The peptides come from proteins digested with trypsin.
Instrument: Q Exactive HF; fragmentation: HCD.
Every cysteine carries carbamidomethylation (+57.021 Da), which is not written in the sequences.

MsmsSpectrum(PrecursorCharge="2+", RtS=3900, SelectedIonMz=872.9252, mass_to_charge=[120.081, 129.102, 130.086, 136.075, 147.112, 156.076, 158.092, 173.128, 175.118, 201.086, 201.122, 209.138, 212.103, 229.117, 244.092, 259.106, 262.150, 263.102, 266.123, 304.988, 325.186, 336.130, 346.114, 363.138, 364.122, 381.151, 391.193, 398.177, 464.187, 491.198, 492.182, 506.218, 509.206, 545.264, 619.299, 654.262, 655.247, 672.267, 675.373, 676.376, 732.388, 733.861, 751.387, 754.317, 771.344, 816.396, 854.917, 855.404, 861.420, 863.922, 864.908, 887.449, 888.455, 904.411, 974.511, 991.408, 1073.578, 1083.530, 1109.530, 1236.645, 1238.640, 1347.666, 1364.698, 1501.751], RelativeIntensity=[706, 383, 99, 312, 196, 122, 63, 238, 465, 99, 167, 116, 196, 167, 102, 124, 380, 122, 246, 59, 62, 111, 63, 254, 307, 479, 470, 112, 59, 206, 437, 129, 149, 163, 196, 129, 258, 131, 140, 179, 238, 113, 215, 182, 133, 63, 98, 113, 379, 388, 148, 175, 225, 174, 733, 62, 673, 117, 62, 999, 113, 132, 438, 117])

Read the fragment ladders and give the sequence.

The neutral mass of the precursor (m/z 872.9252, 2+) is 1743.836 Da.

The y series is read from the C-terminus and starts from water plus a proton (19.018):
y1 175.118: +156.100 = R
y2 262.150: +87.032 = S
y3 391.193: +129.043 = E
y4 506.218: +115.025 = D
y5 619.299: +113.081 = L/I
y6 732.388: +113.089 = L/I
y7 861.420: +129.032 = E
y8 974.511: +113.091 = L/I
y9 1073.578: +99.067 = V
y10 1236.645: +163.067 = Y
y11 1364.698: +128.053 = Q
y12 1501.751: +137.053 = H
From the last y ion to the intact peptide (MH+): 243.09 = maybe D + Q, or E + N, or G + W; order not shown

b series from the N-terminal end, starting value H+ (1.007):
b2 244.092: +243.085 = maybe D + Q, or E + N, or G + W; order not shown
b3 381.151: +137.059 = H
b4 509.206: +128.055 = Q
b5 672.267: +163.061 = Y
b6 771.344: +99.077 = V

Result: [243.085]HQYVLELLDESR, incomplete where a mass is shown. L is written for L/I.

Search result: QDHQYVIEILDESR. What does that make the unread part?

243.085 = QD (calculated 243.086)
Calculated mass 1743.843 Da; observed 1743.836 Da.

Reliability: confident
Peaks accounted for: 175.118 = y1, 262.150 = y2, 391.193 = y3, 506.218 = y4, 619.299 = y5, 732.388 = y6, 861.420 = y7, 974.511 = y8, 1073.578 = y9, 1236.645 = y10, 1364.698 = y11, 1501.751 = y12, 751.387 = y12++, 244.092 = b2, 381.151 = b3, 509.206 = b4, 672.267 = b5, 771.344 = b6, 158.092 = y1-NH3, 1347.666 = y11-NH3, 363.138 = b3-H2O, 364.122 = b3-NH3, 491.198 = b4-H2O, 492.182 = b4-NH3, 654.262 = b5-H2O, 655.247 = b5-NH3, 754.317 = b6-NH3, 1109.530 = b9-NH3, 863.922 = parent-H2O++, 201.122 = int. LD-CO, 229.117 = int. LD, 266.123 = int. HQ, 136.075 = imm Y